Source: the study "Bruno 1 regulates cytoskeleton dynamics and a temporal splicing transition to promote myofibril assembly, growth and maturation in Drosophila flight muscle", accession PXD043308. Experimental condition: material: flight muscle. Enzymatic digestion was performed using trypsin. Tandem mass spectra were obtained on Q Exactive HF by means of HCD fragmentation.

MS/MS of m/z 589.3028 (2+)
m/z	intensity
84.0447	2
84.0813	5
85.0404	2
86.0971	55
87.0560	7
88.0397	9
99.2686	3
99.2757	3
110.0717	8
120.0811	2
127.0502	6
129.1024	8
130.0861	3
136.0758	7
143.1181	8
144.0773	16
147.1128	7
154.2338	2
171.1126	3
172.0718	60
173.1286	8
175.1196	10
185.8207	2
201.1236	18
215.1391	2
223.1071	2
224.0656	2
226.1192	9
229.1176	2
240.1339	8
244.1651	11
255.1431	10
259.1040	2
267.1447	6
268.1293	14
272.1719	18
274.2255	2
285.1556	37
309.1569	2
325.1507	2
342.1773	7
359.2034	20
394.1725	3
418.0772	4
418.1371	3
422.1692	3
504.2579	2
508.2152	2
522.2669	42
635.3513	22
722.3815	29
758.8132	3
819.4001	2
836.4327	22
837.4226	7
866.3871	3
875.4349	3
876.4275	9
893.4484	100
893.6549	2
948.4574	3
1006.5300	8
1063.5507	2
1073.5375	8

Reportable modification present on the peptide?
None.

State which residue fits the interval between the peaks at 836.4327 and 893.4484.
The spacing comes out at 57.0157. That corresponds to glycine (G), residue mass 57.0215.

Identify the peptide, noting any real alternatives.
NGLGNSIYSPR
P(correct): 0.99

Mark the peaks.
86.0971 imm. L/I, 87.0560 a1, 136.0758 imm. Y, 143.1181 int(GL-CO), 144.0773 a2, 171.1126 int(GL), 172.0718 b2, 173.1286 int(SI-CO), 175.1196 y1, 201.1236 int(SI), 255.1431 y2-NH3, 259.1040 int(GNS), 267.1447 b3-H2O, 268.1293 b3-NH3, 272.1719 y2, 285.1556 b3, 325.1507 b4-NH3, 342.1773 b4, 359.2034 y3, 504.2579 y4-H2O, 522.2669 y4, 635.3513 y5, 722.3815 y6, 819.4001 b8, 836.4327 y7, 875.4349 y8-H2O, 876.4275 y8-NH3, 893.4484 y8, 1006.5300 y9, 1063.5507 y10

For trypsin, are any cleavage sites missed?
Missed cleavages: none.

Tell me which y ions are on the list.
y1, y2, y3, y4, y5, y6, y7, y8, y9 and y10.

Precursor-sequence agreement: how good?
Calculated m/z 589.3016 implies an error of +2.0 ppm.

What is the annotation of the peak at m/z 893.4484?
The ion y8 accounts for m/z 893.4484: the last 8 residues (GNSIYSPR), charge 1+.